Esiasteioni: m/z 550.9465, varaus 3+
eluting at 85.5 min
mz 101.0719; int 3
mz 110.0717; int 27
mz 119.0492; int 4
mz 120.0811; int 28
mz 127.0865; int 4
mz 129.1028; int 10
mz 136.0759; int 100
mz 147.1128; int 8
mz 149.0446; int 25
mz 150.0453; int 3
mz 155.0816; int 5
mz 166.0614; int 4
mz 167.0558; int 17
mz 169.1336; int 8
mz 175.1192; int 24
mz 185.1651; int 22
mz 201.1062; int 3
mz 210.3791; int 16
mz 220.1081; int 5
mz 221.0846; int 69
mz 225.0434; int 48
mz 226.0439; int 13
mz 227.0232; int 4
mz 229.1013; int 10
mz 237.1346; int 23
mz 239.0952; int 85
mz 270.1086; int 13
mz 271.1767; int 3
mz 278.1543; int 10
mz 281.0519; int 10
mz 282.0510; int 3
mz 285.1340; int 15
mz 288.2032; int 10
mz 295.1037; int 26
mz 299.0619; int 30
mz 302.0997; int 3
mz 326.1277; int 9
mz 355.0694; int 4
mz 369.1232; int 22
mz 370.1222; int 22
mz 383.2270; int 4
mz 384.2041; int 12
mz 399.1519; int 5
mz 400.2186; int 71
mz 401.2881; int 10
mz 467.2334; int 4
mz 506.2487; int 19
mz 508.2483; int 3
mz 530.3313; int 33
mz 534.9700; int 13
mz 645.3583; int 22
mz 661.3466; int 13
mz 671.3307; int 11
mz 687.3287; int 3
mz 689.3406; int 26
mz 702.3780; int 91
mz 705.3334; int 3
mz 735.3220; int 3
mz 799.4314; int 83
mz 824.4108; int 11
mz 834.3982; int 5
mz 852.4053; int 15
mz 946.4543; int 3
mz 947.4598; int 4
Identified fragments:
y(1) +R: 175.1192
y(2) +I: 288.2032
y(3) +I: 401.2881
y(4) +E: 530.3313
y(5) +D: 645.3583
y(6) +G: 702.3780
y(7) +P: 799.4314
y(7)²⁺: 400.2186
b(2) +VH: 237.1346
b(3) +F: 384.2041
b(6) +TFG: 689.3406
b(7) +Y: 852.4053
y(2)-NH3: 271.1767
b(6)-H2O: 671.3307
b(7)-H2O: 834.3982
a(6): 661.3466
a(7): 824.4108
int PG-CO: 127.0865
int PG: 155.0816
int PGD: 270.1086
int HF: 285.1340
int GDE: 302.0997
int PGDE: 399.1519
imm H: 110.0717
imm F: 120.0811
imm Y: 136.0759
Top hit: VHFTFGYPGDEIIR
Match probability: 0.99
Elemental formula: C78H111N19O21
Precursor mass error: -1.5 ppm
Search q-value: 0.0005
Protein: Universal stress protein A (UspA) (CD630_08120, Q18A09)
Location: 79-92
Order not fixed by the main ion series: V1-H2, T4-G6

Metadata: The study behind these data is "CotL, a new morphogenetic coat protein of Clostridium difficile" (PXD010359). The sample derives from Clostridioides difficile 630. Experimental condition: strain: 630; material: spores; extract: total spore proteins, urea 8 M. The digesting enzyme was trypsin. Fragmentation: HCD; instrument: Q Exactive HF.